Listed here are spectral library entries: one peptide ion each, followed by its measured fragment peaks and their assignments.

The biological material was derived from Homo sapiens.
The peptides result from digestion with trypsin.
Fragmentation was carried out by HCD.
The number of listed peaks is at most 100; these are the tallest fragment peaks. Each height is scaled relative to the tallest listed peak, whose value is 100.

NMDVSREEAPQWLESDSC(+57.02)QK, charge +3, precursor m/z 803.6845
1032.441/100 b9
853.331/93 y7
159.091/76 imm W
724.291/64 y6
966.417/63 y8
1257.547/58 b11
226.118/56 int(PQ)
1152.504/43 y9
1177.535/40
961.401/35 b8
476.234/35
345.140/32
1082.487/32 y18 2+
437.202/32
170.092/28
722.316/27 b12 2+
218.096/26 a2
522.231/25 y4
689.308/24 y11 2+
1091.025/22
129.102/22 y1-H2O
246.091/21 b2
115.087/20
672.328/18
171.076/17
654.314/17
1048.477/16
835.315/16 y7-H2O
181.097/16
215.139/15 int(LE-CO)
361.117/15 b3
275.172/15 y2
429.272/15
1021.163/15
136.076/14
975.437/14 y16 2+
1012.455/14
229.118/14
637.260/14 y5
429.229/14
110.071/13
199.107/13
412.196/13 int(PQW)
147.113/13 y1
101.071/13 imm Q
268.165/12
367.234/12
798.376/12
1090.519/12
328.186/12
632.336/11
1233.083/11
187.071/11
201.123/11
435.201/11 y3
589.269/11
120.081/11
1073.964/11 y18-NH3 2+
231.170/11
102.055/10 imm E
1004.435/10
104.053/10 imm M
130.065/10
444.209/10
1021.480/10
339.239/10
216.098/10
294.181/10
949.398/10 y8-NH3
882.753/9
813.906/9
575.301/9
143.118/9
871.418/9
1443.619/9 b12
787.361/9
1377.601/8 y11
198.123/8 int(PQ-CO)
525.261/8
565.252/8 b10 2+
1024.955/8 y17 2+
229.154/8
543.276/8
926.460/8
171.113/8
750.375/8
458.271/8
244.093/8
897.439/8
1152.992/8
545.302/8
384.203/8
1020.481/7
138.055/7
1113.522/7
679.811/7
859.454/7
169.097/7 int(AP)
243.133/7 int(LE)
130.086/7 y1-NH3
Probability: 99%

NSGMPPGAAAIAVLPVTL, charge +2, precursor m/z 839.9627
429.270/100 y4
197.128/90
233.149/80 y2
169.133/69
259.104/68 b3
861.518/59
298.176/54 int(PVT)
748.435/53
202.082/45 b2
578.330/45
465.245/32 int(PPGAAA)
649.367/31
1137.571/28 b13
394.209/26 int(PPGAA)
411.261/26 y4-H2O
542.355/23 y5
1038.501/23 b12
1250.660/21 b14
120.081/21
967.474/20 b11
280.165/18 int(PVT-H2O)
201.123/17
390.144/17 b4
1120.558/15
215.139/14 y2-H2O
323.171/13 int(PPGA)
519.755/13
854.380/12 b10
211.145/12
783.339/11 b9
310.212/11 int(VLP)
1007.477/11
615.240/10
712.307/9 b8
136.076/9
484.240/9
187.144/9
1119.564/9 b13-H2O
314.145/8
550.336/8
1289.790/8 y14
147.113/8
169.097/8
203.103/7
184.071/7 b2-H2O
254.149/7
1057.648/7
183.149/7
1174.660/7
1233.634/7 b14-NH3
1006.481/7
187.109/6
906.427/6
129.102/6
104.053/6 imm M
132.102/6 y1
720.444/6
131.085/6
362.149/6 a4
393.249/6
252.133/6 int(PPG)
569.287/6
269.159/6
891.463/5
896.414/5
950.439/5 b11-NH3
130.087/5
1061.558/5
171.113/5
892.442/5
126.055/5
229.120/5
426.269/5
185.093/5
742.369/4
1232.624/4
101.071/4
149.096/4
441.207/4
216.098/4
105.070/4
905.423/4
143.118/4
968.461/4
790.393/4
1005.518/4
141.102/4
102.055/4
314.207/4 y3-H2O
332.217/4 y3
215.103/4
241.092/4 b3-H2O
243.134/4
110.071/4
195.114/4
117.070/4
768.472/4
1021.470/4 b12-NH3
540.283/4
119.085/4
Probability: 99%

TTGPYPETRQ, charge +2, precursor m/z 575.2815
630.320/100 y5
155.081/26 int(GP)
947.453/25 y8
136.075/25 imm Y
129.102/25
130.086/17
703.366/16
890.432/15 y7
831.426/14
233.128/13 int(PY-CO)
793.375/12 y6
175.107/12 a2
315.663/11 y5 2+
157.097/11
127.087/11 int(GP-CO)
147.113/10
221.091/10
474.234/9 y8 2+
203.102/9 b2
948.443/9
404.223/9 y3
318.145/8 int(GPY)
494.263/8
185.091/7 b2-H2O
290.149/7
242.114/7 b3-H2O
261.122/6 int(PY)
445.720/6 y7 2+
819.407/6
987.505/6
110.071/5
465.757/5
120.081/5
320.161/4
397.199/4 y6 2+
891.419/4
820.426/4
159.076/4 int(TG)
502.682/4
930.480/4
227.158/4
131.117/4
685.344/4
543.278/4
533.258/3 y4
101.071/3 imm Q
133.043/3
566.785/3
138.055/3
1004.468/3
502.259/3
407.703/3
813.417/3
458.196/3
569.258/3
102.055/3 imm E
198.087/3
560.967/3
251.151/3
407.212/2
200.104/2
190.441/2
272.124/2
114.453/2
166.106/2
447.101/2
188.914/2
Probability: 99%

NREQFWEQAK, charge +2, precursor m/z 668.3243
990.440/100 b7
360.028/79
659.811/73 parent-NH3 2+
147.113/67 y1
129.102/67 y1-H2O
359.028/65
218.149/59 y2
1118.498/55 b8
861.396/53 b6
675.319/51 b5
130.086/44 y1-NH3
1189.530/38 b9
101.071/32 imm Q
1161.542/29 a9
329.180/28 y3-NH3
406.172/25
159.091/25 imm W
528.251/24 b4
1090.504/22 a8
346.208/22 y3
495.720/20 b7 2+
962.448/19 a7
475.250/18 y4
833.401/18 a6
136.075/17
328.198/17 y3-H2O
240.096/17 int(EQ-H2O)
356.071/17
355.069/16
130.065/16
258.108/16 int(EQ)
659.315/15 parent-H2O 2+
430.089/15
661.328/14 y5
647.325/13 a5
1207.557/13
178.053/13
102.055/12 imm E
200.139/11 y2-H2O
271.150/11 b2
278.113/11
254.125/10 b2-NH3
431.202/10 b6 2+
973.413/10 b7-NH3
239.094/10
285.009/10
120.081/9 imm F
960.445/9
167.055/9
389.144/9
225.042/9
400.192/9 b3
808.391/8 y6
595.270/8 b9 2+
651.292/8
342.018/8
316.128/8 int(WE)
417.206/7
440.212/7
341.019/7
373.189/7
110.071/7
284.160/7
429.086/7
1007.465/6
201.122/6 y2-NH3
650.807/6
110.050/6
1065.490/6 y8
221.085/6
149.044/6
559.753/6 b8 2+
200.102/6 int(QA)
129.066/6
444.187/6 int(WEQ)
210.024/5
586.268/5 b9-H2O 2+
334.153/5 int(FW)
365.185/5
487.214/5 b7-NH3 2+
299.060/5
844.367/5 b6-NH3
173.092/5
511.224/5 b4-NH3
173.128/5
457.245/5
243.133/5
686.333/5
150.058/5
1101.469/5 b8-NH3
262.056/5
213.123/5
329.144/4 int(EQA)
1091.488/4
936.452/4 y7
212.102/4
504.235/4
133.043/4
155.081/4
474.237/4
Probability: 99%